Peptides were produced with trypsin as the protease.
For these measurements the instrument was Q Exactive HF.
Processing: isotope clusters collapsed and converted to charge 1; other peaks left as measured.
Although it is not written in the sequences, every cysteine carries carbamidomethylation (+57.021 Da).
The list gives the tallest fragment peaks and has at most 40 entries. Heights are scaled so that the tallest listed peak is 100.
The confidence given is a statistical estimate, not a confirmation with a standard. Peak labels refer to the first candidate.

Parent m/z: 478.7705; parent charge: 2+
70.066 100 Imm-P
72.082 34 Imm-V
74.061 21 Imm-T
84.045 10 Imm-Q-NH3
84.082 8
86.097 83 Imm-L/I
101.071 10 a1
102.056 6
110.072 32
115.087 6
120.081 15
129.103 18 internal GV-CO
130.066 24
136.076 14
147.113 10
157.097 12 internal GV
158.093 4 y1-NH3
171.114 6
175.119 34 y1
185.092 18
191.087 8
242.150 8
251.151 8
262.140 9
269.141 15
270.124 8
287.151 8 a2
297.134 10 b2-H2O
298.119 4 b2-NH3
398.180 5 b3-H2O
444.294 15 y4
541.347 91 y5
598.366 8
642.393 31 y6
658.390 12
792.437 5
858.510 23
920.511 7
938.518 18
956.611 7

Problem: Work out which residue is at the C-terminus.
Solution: R = arginine.

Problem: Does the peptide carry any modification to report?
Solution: No, none to report.

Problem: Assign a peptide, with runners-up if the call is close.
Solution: QWTPGVLR (almost certain)

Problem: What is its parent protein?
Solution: Beta-hexosaminidase (exo I1, A0ABY3YZZ6), residues 464 to 471.

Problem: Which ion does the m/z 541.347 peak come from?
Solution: The ion observed at m/z 541.347 is y5. It represents the last 5 residues (PGVLR), charge 1+.